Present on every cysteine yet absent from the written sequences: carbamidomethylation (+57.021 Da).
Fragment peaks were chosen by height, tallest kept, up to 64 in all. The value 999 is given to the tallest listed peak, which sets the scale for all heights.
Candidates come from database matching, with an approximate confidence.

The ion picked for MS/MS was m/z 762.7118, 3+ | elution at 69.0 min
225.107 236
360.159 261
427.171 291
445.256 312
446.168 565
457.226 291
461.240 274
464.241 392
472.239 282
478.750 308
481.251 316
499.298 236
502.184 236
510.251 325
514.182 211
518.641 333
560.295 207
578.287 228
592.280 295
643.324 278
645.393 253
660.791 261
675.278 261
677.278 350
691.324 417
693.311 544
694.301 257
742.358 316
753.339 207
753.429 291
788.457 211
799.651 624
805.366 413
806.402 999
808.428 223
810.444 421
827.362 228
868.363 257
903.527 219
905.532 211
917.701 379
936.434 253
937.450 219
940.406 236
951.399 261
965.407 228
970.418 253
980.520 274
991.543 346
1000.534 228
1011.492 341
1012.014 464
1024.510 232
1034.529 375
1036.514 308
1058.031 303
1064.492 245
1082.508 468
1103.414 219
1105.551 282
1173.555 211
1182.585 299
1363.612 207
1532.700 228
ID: LFFTEDESLVAEVIDNTTSR
Estimated probability: 90%
Calculated monoisotopic mass: 2285.1063 Da
Error: +3.2 ppm
Protein: S-adenosylmethionine:tRNA ribosyltransferase-isomerase (queA, A0A3M7LDS9)
Measured neutral mass: 2285.114 Da
Stretches of unproven order: L1-D6, E7-L9, E12-V13, T17-R20
What each peak is: {"y4": 464.241, "y5": 578.287, "y6": 693.311, "y7": 806.402, "y9": 1034.529, "y10": 1105.551, "b6": 753.339, "b9": 1082.508, "b8-H2O": 951.399, "b9-H2O": 1064.492, "internal EVID": 457.226}

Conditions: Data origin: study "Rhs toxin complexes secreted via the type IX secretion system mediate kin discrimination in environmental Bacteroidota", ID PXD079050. The sample comes from Chryseobacterium nematophagum. Conditions of this sample: material: culture supernatant (secreted proteins); time: overnight culture; extract: TCA precipitation. The protease here was trypsin. Instrument for these spectra: timsTOF HT.